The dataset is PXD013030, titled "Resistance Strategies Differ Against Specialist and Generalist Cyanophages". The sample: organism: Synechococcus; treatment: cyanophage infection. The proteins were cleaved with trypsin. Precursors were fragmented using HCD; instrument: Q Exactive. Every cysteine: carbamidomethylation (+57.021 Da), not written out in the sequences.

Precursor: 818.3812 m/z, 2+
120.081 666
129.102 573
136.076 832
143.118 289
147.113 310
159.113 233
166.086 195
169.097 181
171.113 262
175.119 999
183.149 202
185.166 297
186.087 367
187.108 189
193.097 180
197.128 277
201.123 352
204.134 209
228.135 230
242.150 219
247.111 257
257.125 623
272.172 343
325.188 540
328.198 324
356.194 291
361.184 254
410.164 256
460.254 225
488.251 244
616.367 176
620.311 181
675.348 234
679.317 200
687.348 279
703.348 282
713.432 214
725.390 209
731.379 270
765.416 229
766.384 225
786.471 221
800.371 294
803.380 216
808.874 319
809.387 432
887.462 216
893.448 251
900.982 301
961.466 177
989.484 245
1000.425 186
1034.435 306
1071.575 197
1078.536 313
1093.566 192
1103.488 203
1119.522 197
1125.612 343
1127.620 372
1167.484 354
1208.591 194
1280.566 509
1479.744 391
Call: GGAAVLDW[Oxidation]M[Oxidation]VQDGER
Confidence: favoured
Neutral mass: 1634.748 Da
Fragment ions: 175.12 is y1 | 361.18 is y3 | 703.35 is y6 | 1167.48 is y9 | 1280.57 is y10 | 186.09 is b3 | 257.13 is b4 | 356.19 is b5 | 1034.44 is y8-18 | 328.20 is a5 | 242.15 is AAV internal